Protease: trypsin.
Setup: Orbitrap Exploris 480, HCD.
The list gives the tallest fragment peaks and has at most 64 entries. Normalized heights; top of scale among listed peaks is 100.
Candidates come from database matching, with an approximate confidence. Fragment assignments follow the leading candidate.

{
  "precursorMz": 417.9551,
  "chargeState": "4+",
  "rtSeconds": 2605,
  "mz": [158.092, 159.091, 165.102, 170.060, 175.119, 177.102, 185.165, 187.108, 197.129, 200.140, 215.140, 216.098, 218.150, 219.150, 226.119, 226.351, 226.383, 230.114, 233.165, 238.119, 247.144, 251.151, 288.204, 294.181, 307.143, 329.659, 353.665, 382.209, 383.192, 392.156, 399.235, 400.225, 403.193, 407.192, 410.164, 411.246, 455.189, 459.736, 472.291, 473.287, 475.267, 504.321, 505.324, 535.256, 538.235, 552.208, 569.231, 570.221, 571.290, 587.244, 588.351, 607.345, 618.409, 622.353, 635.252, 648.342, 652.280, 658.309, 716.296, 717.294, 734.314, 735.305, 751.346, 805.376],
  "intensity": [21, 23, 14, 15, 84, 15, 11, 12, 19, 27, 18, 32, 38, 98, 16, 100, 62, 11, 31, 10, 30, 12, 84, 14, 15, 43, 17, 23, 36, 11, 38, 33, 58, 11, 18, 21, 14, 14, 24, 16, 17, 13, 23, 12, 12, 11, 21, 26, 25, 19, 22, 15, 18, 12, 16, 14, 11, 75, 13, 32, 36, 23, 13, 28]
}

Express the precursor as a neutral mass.
Applying (m/z − 1.00728) × 4 yields 1667.791 Da.

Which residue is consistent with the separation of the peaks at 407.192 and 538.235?
With a residue mass of 131.040, methionine (M) matches the gap of 131.043.

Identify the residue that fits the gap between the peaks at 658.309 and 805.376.
A difference of 147.067 is observed; it matches phenylalanine (F), residue mass 147.068.

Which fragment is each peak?
  175.119 y1
  658.309 y5
  403.193 y6²⁺
  329.659 y5²⁺
  734.314 b6-NH3
  805.376 y6
  411.246 y3
  158.092 y1-NH3
  635.252 b5-NH3
  226.119 b2-H2O
  459.736 y7²⁺
  751.346 b6
  538.235 b4
  407.192 b3
  652.280 b5

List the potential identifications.
DKYMNVLFSC[+57.0215]HVR
Match confidence: 99%
Runners-up: none

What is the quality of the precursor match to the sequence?
That is an error of 0.0 ppm, since the calculated m/z is 417.9551.